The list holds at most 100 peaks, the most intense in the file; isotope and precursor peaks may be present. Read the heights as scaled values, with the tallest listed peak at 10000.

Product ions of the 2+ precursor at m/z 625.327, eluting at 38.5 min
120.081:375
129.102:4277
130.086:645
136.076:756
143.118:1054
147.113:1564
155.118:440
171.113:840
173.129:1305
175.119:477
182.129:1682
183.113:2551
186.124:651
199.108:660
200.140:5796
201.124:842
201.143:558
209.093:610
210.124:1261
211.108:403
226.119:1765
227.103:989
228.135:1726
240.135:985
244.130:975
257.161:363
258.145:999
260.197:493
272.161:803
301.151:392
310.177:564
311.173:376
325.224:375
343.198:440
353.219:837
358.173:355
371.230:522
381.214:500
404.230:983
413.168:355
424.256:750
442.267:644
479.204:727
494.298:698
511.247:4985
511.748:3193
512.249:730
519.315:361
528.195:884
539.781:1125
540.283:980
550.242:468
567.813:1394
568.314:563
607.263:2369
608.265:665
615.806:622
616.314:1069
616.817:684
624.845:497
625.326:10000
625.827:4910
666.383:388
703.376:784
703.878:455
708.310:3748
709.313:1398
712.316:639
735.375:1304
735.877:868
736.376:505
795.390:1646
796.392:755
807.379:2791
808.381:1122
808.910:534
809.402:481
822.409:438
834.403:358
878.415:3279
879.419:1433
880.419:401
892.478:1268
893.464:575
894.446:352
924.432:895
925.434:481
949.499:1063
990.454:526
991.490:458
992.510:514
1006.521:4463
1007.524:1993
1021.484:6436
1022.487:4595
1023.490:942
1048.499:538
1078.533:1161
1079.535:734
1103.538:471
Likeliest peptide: DKGGPEFTSALK, very high, 99%
Modifications: none
Molecular formula: C55H88N14O19
Monoisotopic mass: 1248.6350 Da
Protein: Apoptosis antagonizing transcription factor (Aatf, A0A8C2LHT3)
Protein positions: 273-284
Residues the ladder does not order: P5-E6, T8-A10
Identified fragments:
  120.081 imm F
  129.102 y1-H2O
  130.086 y1-NH3
  147.113 y1
  226.119 b2-H2O
  227.103 b2-NH3
  244.130 b2
  260.197 y2
  301.151 b3
  358.173 b4
  519.315 y5
  567.813 y11(2+)
  568.314 y11(2+) 13C
  625.326 parent(2+)
  625.827 parent(2+) 13C
  666.383 y6
  892.478 y8
  949.499 y9
  990.454 b10
  1006.521 y10
  1007.524 y10 13C
  1103.538 b11
Another precursor seems to contribute: AVSIAVTGAGSC[Carbamidomethyl]R (2+, m/z 624.82): b2 171.113, y1 175.119, b3 258.145, b4 371.230, b5 442.267, y4 479.204, y5 550.242, y6 607.263, y7 708.310, y8 807.379, y9 878.415, y11 1078.533

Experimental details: Organism(s): Cricetulus griseus. Recorded for this sample: strain: CHO-K1GS (non-antibody producing); material: cell pellet; medium: CD FortiCHO with 4 mM L-glutamine; treatment: cycloheximide before harvest; dose: 100 µg/ml for 5 min; time: 96 h (exponential phase). The protease used was trypsin. Recorded with HCD fragmentation (instrument: Orbitrap Eclipse).